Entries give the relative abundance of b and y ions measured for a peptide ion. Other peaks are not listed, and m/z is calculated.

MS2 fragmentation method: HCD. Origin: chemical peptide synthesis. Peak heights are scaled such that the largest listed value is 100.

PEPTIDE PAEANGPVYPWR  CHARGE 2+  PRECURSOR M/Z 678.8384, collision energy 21
169.10 42 b2
175.12 29 y1
298.14 29 b3
369.18 37 b4
409.22 10 y6(2+)
458.25 100 y3
483.22 30 b5
494.75 17 y8(2+)
540.24 22 b6
594.79 66 y10(2+)
621.31 49 y4
736.36 17 b8
817.44 68 y6
874.46 57 y7
899.43 24 b9
988.50 45 y8
1059.54 40 y9
1188.58 25 y10

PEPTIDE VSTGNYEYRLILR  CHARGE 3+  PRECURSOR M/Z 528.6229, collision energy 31
175.12 5 y1
187.11 9 b2
288.20 1 y2
401.29 1 y3
417.27 7 y6(2+)
481.79 2 y7(2+)
514.37 1 y4
563.32 7 y8(2+)
620.35 8 y9(2+)
648.86 32 y10(2+)
699.38 81 y11(2+)
742.90 100 y12(2+)

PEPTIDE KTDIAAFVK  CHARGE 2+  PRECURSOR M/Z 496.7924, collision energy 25
147.11 28 y1
230.15 8 b2
246.18 10 y2
345.18 7 b3
374.21 1 b7(2+)
393.25 6 y3
423.74 1 b8(2+)
432.74 1 y8(2+)
458.26 3 b4
464.29 5 y4
529.30 2 b5
535.32 13 y5
600.34 8 b6
648.41 16 y6
747.40 21 b7
763.43 45 y7
846.47 32 b8
864.48 100 y8

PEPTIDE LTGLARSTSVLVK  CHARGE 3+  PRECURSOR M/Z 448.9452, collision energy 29
147.11 16 y1
215.14 16 b2
246.18 8 y2
359.27 2 y3
480.80 5 y9(2+)
493.79 2 b10(2+)
537.34 6 y10(2+)
565.85 100 y11(2+)
616.37 100 y12(2+)
986.56 5 b10

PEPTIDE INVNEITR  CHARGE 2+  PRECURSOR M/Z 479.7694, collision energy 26
175.12 6 y1
228.13 77 b2
276.17 13 y2
316.67 1 y5(2+)
327.20 9 b3
366.21 3 y6(2+)
389.25 15 y3
423.23 4 y7(2+)
441.25 1 b4
518.29 23 y4
570.29 2 b5
632.34 76 y5
683.37 1 b6
731.40 100 y6
845.45 63 y7